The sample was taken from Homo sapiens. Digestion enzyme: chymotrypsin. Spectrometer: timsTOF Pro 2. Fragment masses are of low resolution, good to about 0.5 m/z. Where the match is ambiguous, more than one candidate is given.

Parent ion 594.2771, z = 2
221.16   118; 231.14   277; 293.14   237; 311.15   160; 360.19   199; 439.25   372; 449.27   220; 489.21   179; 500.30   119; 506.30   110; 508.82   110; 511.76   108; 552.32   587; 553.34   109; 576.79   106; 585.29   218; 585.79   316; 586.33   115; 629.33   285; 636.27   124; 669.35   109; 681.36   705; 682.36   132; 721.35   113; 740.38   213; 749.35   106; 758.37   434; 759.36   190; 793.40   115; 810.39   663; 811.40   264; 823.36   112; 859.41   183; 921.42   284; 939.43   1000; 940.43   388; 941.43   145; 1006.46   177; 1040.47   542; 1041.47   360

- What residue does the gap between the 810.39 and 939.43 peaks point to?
  Observed difference: 129.04. Matching residue: glutamate (E). Residue mass: 129.04.

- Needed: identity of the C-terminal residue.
  Y (tyrosine).

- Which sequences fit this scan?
  FTEEELKEY [almost certain]

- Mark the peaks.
  a2 = 221.16, b2-H2O = 231.14, y2-H2O = 293.14, y2 = 311.15, b3-H2O = 360.19, y3 = 439.25, b4-H2O = 489.21, y4 = 552.32, y4 13C = 553.34, parent-H2O++ = 585.29, b5 = 636.27, y5 = 681.36, y5 13C = 682.36, a6 = 721.35, b6 = 749.35, y6-NH3 = 793.40, y6 = 810.39, y6 13C = 811.40, b7-H2O = 859.41, y7-H2O = 921.42, y7 = 939.43, y7 13C = 940.43, b8 = 1006.46, y8 = 1040.47, y8 13C = 1041.47

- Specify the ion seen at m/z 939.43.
  The ion y7 accounts for m/z 939.43: the last 7 residues (EEELKEY), charge 1+.